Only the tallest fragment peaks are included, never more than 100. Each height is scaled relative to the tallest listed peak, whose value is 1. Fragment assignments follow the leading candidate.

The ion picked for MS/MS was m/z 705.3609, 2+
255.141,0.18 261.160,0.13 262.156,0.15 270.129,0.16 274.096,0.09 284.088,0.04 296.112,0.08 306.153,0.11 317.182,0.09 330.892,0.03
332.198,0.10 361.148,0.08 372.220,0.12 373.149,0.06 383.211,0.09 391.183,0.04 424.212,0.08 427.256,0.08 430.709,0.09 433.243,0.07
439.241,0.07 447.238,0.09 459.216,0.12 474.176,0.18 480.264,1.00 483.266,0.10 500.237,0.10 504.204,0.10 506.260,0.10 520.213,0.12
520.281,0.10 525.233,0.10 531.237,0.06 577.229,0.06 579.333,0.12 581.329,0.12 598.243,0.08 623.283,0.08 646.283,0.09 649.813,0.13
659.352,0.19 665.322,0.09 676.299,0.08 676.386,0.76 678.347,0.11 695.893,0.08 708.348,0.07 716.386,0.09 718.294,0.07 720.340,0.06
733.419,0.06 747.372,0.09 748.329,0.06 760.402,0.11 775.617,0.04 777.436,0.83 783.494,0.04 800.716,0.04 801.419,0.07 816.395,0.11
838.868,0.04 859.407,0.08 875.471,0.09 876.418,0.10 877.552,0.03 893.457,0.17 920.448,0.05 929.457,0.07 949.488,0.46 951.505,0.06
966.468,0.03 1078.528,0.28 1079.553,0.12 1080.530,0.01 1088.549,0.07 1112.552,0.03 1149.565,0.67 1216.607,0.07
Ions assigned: y3 (383.21), y4 (480.26), y5 (579.33), y6 (676.39), y7 (777.44), y9 (949.49), y10 (1078.53), y11 (1149.57), b2 (261.16), b3 (332.20), y6-NH3 (659.35), y7-NH3 (760.40)
Best match: LFAEGDTPVPHAR
Reliability: almost certain, 99%
Close rivals: n/a
Modified residues: none; Theoretical neutral mass: 1408.7099 Da; Error: -1.9 ppm; Cleavages seen: 8 of 12; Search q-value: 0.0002; Protein match: Nicotinate-nucleotide pyrophosphorylase [carboxylating] (Qprt, Q91X91); Location: 285-297; Organism: Mus musculus; Observed mass: 1408.707 Da; Order not shown by the fragments: L1-F2, G5-D6, H11-R13

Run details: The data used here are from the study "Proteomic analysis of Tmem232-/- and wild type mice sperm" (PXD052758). The sample originates from Mus musculus. Sample details: material: sperm from caudal epididymis; time: 8 weeks old; multiplexed genotypes: Tmem232 knockout and wild type. Enzyme: trypsin. The instrument used was timsTOF Pro. Processing: isotope clusters collapsed and converted to charge 1; other peaks left as measured.